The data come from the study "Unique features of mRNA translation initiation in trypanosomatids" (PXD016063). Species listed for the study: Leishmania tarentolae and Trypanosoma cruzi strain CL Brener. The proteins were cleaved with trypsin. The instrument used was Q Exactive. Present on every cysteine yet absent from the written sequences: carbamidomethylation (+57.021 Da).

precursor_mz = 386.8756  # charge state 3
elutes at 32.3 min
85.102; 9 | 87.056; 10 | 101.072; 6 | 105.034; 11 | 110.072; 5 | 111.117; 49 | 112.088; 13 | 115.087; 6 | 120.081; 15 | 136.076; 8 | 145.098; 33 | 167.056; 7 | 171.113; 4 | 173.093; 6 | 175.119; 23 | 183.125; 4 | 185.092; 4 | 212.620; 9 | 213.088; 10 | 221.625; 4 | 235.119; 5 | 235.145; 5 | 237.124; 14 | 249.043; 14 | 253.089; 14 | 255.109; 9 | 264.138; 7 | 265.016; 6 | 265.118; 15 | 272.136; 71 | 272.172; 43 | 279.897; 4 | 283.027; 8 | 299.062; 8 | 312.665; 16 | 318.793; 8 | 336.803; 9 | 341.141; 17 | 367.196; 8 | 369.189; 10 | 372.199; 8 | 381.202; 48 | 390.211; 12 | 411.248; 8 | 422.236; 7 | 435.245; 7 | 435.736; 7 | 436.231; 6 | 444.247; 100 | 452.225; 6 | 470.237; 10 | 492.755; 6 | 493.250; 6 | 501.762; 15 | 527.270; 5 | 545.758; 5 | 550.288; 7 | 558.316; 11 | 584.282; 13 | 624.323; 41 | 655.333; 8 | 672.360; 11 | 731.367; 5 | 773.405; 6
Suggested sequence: RDPTNFRPR
Confidence: secure, 99%
Intensity explained: 52%
Bond coverage: 7 of 8
Order taken from the database: F6-R7
Peak identities:
  87.056 imm(N)
  112.088 imm(R-17)
  120.081 imm(F)
  175.119 y(1)
  185.092 internal-DP-28
  213.088 internal-DP
  255.109 b(2)-17
  272.136 b(2)
  272.172 y(2)
  369.189 b(3)
  381.202 parent-17^3+
  411.248 y(3)-17
  435.245 y(7)-18^2+
  435.736 y(7)-17^2+
  444.247 y(7)^2+
  452.225 b(4)-18
  470.237 b(4)
  492.755 b(8)^2+
  493.250 y(8)-17^2+
  501.762 y(8)^2+
  558.316 y(4)-17
  584.282 b(5)
  672.360 y(5)-17
  773.405 y(6)-17